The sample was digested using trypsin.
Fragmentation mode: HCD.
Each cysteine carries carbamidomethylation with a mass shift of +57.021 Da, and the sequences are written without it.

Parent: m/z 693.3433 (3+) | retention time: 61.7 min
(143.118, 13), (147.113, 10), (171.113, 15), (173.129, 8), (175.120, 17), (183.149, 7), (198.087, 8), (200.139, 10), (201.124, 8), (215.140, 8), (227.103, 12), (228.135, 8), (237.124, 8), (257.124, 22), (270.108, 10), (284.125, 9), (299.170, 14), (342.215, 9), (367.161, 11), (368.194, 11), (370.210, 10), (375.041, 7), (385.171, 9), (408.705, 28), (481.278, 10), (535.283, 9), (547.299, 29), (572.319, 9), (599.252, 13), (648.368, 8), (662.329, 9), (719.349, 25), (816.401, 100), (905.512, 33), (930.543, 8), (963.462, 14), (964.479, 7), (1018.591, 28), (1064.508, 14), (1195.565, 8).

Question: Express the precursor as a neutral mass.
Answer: Applying (m/z − 1.00728) × 3 yields 2077.008 Da.

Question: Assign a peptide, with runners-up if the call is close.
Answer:
* AVQSLPEGTMTFPGDVSWR (99%)

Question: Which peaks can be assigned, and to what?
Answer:
175.120,y1
547.299,y4
662.329,y5
719.349,y6
816.401,y7
408.705,y7^2
963.462,y8
1064.508,y9
1195.565,y10
171.113,b2
299.170,b3
368.194,b4-H2O
481.278,b5-H2O
143.118,a2
173.129,SL-CO internal
200.139,VQ-CO internal
201.124,SL internal
227.103,PE internal
228.135,VQ internal
270.108,PGD internal
284.125,PEG internal
385.171,PEGT internal